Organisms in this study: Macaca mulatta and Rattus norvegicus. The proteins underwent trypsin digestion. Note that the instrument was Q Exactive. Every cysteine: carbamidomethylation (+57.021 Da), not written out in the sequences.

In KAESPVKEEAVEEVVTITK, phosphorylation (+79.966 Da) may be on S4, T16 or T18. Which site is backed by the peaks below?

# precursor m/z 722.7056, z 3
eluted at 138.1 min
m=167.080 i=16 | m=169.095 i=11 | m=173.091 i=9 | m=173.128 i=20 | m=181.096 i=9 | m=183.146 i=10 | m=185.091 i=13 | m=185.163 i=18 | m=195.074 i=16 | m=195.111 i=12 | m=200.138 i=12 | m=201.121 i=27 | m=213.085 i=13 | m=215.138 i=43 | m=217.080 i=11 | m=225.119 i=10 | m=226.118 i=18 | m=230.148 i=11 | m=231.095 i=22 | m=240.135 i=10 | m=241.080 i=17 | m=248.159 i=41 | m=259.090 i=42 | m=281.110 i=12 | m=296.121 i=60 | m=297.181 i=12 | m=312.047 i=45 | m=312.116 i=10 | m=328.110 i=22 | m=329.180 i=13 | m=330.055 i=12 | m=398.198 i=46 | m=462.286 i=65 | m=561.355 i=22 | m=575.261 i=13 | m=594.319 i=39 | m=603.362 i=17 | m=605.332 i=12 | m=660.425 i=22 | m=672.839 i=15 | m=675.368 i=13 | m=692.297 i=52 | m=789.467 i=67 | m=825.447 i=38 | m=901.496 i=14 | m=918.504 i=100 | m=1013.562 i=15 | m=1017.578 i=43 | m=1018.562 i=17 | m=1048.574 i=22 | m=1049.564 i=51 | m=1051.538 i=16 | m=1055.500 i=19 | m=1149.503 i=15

y4 at 462.286, y7 at 789.467 and y8 at 918.504 can be explained by S4 but not by T16. When tested against y4 at 462.286, y7 at 789.467 and y8 at 918.504, the placement at S4 holds and the placement at T18 does not. KAES[Phospho]PVKEEAVEEVVTITK, with S4 as the site.

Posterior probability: 0.99
Annotation:
- 173.128: internal VT-CO
- 200.138: b2
- 201.121: internal VT
- 215.138: internal TI
- 230.148: y2-H2O
- 231.095: internal EE-CO
- 241.080: internal EE-H2O
- 248.159: y2
- 259.090: internal EE
- 329.180: b3
- 398.198: b4-H3PO4
- 462.286: y4
- 561.355: y5
- 575.261: b10++
- 594.319: b6-H3PO4
- 660.425: y6
- 692.297: b6
- 789.467: y7
- 918.504: y8
- 1017.578: y9
- 1051.538: b10-H3PO4
- 1149.503: b10